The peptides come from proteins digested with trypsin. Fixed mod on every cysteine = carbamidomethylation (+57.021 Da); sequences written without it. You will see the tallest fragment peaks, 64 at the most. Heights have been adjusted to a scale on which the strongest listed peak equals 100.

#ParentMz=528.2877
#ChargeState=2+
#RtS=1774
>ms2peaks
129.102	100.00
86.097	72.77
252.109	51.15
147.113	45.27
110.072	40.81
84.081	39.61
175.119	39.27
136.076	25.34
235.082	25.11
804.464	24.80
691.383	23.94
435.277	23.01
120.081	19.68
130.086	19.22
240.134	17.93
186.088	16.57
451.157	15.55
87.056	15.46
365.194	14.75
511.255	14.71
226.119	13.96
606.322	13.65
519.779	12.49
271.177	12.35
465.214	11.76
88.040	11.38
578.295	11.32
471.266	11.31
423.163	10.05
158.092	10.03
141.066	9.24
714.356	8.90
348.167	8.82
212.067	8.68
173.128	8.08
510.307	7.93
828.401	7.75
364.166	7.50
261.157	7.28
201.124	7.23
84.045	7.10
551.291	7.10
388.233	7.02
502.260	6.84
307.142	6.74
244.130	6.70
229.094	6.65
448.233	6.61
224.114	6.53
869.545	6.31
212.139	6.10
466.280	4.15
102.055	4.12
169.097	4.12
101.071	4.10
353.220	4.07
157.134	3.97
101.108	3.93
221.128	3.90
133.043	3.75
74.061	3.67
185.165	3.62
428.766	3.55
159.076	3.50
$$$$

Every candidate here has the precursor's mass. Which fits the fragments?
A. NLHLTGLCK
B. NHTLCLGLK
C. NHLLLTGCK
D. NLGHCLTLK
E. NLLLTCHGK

Candidate C.

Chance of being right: 99%
Peak assignments: [(129.102, "y1-H2O"), (86.097, "imm(L/I)"), (252.109, "b2"), (147.113, "y1"), (110.072, "imm(H)"), (84.081, "imm(K-NH3)"), (235.082, "b2-NH3"), (804.464, "y7"), (691.383, "y6"), (130.086, "y1-NH3"), (87.056, "a1"), (365.194, "b3"), (519.779, "precursor-NH3^2"), (465.214, "y4"), (578.295, "y5"), (471.266, "y8^2"), (141.066, "TG-H2O internal"), (348.167, "b3-NH3"), (364.166, "y3"), (307.142, "y2"), (224.114, "a2"), (101.108, "imm(K)"), (133.043, "imm(C(cam))"), (74.061, "imm(T)"), (159.076, "TG internal")]